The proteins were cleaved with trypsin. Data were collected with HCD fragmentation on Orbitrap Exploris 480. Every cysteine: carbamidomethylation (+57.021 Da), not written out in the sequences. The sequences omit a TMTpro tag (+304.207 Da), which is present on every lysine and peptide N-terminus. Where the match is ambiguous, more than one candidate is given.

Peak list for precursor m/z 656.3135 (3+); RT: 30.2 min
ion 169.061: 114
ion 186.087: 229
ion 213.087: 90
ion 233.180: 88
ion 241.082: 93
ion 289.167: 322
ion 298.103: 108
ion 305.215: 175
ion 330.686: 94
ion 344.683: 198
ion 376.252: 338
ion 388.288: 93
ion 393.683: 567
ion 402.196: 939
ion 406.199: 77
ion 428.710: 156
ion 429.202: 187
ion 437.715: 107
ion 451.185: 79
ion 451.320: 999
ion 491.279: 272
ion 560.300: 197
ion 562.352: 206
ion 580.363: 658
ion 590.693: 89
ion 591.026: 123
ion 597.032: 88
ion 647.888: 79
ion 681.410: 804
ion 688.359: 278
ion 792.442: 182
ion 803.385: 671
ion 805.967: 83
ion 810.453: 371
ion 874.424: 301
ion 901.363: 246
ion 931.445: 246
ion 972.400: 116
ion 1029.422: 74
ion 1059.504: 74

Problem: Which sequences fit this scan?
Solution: ADS[+79.9663]QDAGQETEK (firm, 99%)

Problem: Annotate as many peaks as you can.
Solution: 186.087 int(GQ), 305.215 whole tag, 376.252 b1, 451.320 y1, 491.279 b2, 560.300 b3-H3PO4, 562.352 y2-H2O, 580.363 y2, 681.410 y3, 688.359 b4-H3PO4, 792.442 y4-H2O, 803.385 b5-H3PO4, 810.453 y4, 874.424 b6-H3PO4, 901.363 b5, 931.445 b7-H3PO4, 972.400 b6, 1029.422 b7, 1059.504 b8-H3PO4

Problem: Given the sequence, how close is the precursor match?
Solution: The theoretical m/z is 656.3132, which gives an error of +0.5 ppm.

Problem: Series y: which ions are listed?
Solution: y1, y2, y3 and y4.

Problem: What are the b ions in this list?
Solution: b1, b2, b5, b6 and b7.